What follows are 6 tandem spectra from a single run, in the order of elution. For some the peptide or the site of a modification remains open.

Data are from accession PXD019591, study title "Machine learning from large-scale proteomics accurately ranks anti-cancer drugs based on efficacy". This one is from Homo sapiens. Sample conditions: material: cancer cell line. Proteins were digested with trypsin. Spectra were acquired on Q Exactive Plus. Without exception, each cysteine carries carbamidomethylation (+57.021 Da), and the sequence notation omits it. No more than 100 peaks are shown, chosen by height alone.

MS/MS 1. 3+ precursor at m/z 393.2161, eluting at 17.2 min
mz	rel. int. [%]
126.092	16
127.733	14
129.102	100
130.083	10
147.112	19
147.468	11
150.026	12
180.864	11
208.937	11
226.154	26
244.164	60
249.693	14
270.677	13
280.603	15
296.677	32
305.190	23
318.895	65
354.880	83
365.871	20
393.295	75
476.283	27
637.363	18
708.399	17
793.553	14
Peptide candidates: unidentified

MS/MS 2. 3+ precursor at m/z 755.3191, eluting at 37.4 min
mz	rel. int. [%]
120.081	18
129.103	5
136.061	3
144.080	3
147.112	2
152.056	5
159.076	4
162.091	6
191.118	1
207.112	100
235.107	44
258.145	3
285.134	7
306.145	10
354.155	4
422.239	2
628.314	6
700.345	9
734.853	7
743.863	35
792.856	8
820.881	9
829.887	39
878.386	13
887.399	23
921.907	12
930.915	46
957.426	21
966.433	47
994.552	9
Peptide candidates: unknown

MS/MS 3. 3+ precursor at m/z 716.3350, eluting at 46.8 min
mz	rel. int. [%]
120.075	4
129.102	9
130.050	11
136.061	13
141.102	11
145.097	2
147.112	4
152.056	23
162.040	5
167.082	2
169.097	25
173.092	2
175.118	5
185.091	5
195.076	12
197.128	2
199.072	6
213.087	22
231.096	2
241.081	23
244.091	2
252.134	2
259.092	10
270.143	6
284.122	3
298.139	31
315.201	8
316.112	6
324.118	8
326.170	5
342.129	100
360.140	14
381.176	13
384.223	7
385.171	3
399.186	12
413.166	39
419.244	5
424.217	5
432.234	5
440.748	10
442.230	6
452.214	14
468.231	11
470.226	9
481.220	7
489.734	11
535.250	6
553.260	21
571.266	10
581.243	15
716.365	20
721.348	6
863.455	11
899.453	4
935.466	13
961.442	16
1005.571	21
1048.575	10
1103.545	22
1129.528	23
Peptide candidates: {"EEGPPRIPQADQWKS[Phospho]SNK": "30%", "EEGPPRIPQADQWKSS[Phospho]NK": "20%"}
These differ only in where the modification sits.
Fragment ions (first sequence):
| m/z | ion |
|---|---|
| 129.10 | y1-H2O |
| 147.11 | y1 |
| 231.10 | a2 |
| 241.08 | b2-H2O |
| 259.09 | b2 |
| 316.11 | b3 |
| 385.17 | a4 |
| 413.17 | b4 |

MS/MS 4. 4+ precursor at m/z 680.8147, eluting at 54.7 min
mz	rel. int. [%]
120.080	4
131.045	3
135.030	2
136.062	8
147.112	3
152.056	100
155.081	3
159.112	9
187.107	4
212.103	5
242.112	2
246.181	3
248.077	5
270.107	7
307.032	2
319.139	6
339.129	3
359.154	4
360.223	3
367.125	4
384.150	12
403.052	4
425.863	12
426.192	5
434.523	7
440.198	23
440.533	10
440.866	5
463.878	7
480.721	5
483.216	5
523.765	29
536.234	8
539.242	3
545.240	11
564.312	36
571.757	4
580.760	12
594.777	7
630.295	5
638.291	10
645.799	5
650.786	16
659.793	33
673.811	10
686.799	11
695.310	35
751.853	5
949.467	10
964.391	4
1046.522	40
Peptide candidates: unknown

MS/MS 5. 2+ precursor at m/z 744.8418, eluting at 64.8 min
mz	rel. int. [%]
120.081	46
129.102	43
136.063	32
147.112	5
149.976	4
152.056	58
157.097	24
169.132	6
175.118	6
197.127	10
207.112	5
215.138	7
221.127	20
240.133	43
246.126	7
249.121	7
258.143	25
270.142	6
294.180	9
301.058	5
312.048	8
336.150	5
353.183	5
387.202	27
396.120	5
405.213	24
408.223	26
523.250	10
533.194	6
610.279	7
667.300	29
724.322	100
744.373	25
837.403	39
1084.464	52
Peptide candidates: no peptide assigned

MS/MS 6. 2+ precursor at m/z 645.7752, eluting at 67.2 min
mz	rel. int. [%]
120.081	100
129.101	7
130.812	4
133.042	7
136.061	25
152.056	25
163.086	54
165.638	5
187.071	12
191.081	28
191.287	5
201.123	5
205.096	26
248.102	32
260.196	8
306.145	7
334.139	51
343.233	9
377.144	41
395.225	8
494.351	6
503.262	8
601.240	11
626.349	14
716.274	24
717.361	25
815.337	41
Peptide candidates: unassigned